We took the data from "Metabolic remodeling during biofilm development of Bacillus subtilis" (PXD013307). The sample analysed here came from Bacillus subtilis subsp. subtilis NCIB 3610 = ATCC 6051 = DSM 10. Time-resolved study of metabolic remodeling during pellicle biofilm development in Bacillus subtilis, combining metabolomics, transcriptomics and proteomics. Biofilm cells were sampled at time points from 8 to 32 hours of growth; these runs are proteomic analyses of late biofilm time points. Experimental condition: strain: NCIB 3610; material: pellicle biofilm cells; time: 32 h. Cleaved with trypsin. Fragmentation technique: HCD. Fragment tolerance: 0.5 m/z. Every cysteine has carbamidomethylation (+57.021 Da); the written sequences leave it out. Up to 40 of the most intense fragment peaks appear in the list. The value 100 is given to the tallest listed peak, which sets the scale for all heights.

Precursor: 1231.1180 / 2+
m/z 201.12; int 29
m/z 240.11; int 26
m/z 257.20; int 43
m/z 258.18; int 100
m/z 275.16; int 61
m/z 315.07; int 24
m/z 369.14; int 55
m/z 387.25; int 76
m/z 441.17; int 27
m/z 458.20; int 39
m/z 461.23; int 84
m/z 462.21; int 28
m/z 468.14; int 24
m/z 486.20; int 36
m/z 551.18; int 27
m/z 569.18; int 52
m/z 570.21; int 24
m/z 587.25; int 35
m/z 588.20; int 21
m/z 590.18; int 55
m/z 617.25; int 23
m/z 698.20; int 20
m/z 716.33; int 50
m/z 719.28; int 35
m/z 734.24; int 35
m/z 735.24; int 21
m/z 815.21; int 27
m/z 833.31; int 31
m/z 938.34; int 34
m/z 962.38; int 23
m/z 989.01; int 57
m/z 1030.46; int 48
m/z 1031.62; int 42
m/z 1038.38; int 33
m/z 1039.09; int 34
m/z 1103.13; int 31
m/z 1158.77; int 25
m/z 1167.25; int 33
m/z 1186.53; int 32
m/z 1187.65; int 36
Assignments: 240.11 (b3-H2O) | 257.20 (y2-H2O) | 258.18 (b3) | 275.16 (y2) | 369.14 (b4-H2O) | 387.25 (b4) | 458.20 (a5) | 461.23 (y3) | 462.21 (y3 13C) | 468.14 (b5-H2O) | 486.20 (b5) | 569.18 (b6-H2O) | 570.21 (b6-H2O 13C) | 587.25 (b6) | 590.18 (y4) | 716.33 (b7-H2O or b13²⁺) | 719.28 (y5) | 734.24 (b7) | 735.24 (b7 13C) | 833.31 (b8) | 962.38 (b9) | 1030.46 (y8) | 1186.53 (y9)
Peptide: EGAEVTFVELAERPTIEEWQK (prob. 99%)
Mods: none | Theoretical neutral mass: 2460.2173 Da | Backbone bonds with an ion: 13 of 20